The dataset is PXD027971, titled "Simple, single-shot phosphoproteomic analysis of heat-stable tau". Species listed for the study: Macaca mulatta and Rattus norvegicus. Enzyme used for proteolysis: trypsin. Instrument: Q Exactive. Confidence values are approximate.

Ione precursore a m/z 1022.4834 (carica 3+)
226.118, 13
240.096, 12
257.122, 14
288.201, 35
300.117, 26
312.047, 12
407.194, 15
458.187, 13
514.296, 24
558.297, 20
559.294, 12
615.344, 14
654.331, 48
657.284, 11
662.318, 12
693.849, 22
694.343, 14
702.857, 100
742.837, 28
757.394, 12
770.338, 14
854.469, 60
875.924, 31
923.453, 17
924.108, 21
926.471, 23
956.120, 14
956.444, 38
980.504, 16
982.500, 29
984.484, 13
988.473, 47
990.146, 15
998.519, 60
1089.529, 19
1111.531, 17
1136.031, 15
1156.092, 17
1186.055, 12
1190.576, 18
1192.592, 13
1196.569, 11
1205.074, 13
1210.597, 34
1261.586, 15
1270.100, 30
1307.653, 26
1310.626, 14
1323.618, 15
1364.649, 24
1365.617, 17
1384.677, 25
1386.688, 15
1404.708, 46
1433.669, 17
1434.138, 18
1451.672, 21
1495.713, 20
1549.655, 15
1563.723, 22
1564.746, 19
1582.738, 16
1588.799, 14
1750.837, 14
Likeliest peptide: AQPSDSAPEKGNKS(+79.97)PSPPPDGSPAATPEIR [likely, 70%] / AQPSDSAPEKGNKSPS(+79.97)PPPDGSPAATPEIR [long shot, 20%]
Too few site-determining ions to place the modification firmly.
Source protein: Myc box-dependent-interacting protein 1 (Bin1, O08839) | Residues: 283-312 | Species: Rattus norvegicus
Matched peaks (best match): y2 +IR = 288.201, y4 +PE = 514.296, y5 +T = 615.344, y8 +PAA = 854.469, y10 +GS = 998.519, y12 +PD = 1210.597, y13 +P = 1307.653, y13²⁺ = 654.331, y14 +P = 1404.708, y14²⁺ = 702.857, y16 +PS = 1588.799, y23²⁺ = 1205.074, y28²⁺ = 1433.669, b7 = 657.284, b13 = 1310.626, y10-H2O = 980.504, y12-H2O = 1192.592, y14-H2O = 1386.688, y14-H2O²⁺ = 693.849, y14-NH3²⁺ = 694.343, y23-H3PO4²⁺ = 1156.092, y23-NH3²⁺ = 1196.569, y28-H3PO4²⁺ = 1384.677, b16-H3PO4 = 1563.723, int(QP) = 226.118, int(PSD) = 300.117, int(PPPD) = 407.194, int(PSDSA) = 458.187